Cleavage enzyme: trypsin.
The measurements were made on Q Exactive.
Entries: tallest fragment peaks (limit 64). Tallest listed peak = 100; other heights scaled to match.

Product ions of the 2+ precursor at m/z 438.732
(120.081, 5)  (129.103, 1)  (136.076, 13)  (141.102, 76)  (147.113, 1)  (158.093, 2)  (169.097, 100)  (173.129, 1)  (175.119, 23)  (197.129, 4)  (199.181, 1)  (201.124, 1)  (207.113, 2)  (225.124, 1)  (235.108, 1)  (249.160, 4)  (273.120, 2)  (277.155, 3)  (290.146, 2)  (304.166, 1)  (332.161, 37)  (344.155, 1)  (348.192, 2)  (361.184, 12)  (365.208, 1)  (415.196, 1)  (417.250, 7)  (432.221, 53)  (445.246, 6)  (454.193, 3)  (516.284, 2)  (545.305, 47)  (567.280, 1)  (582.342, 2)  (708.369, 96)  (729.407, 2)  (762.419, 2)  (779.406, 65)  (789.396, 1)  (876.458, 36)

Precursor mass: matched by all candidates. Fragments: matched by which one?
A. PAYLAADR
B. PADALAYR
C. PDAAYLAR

A fits best.

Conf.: 99%
Ions assigned:
136.076 → imm. Y
141.102 → a2
158.093 → y1-17
169.097 → b2
175.119 → y1
207.113 → int(AY-28)
235.108 → int(AY)
249.160 → int(YL-28)
273.120 → y2-17
277.155 → int(YL)
290.146 → y2
304.166 → a3
332.161 → b3
344.155 → y3-17
348.192 → int(AYL)
361.184 → y3
415.196 → y4-17
417.250 → a4
432.221 → y4
445.246 → b4
516.284 → b5
545.305 → y5
708.369 → y6
779.406 → y7
876.458 → precursor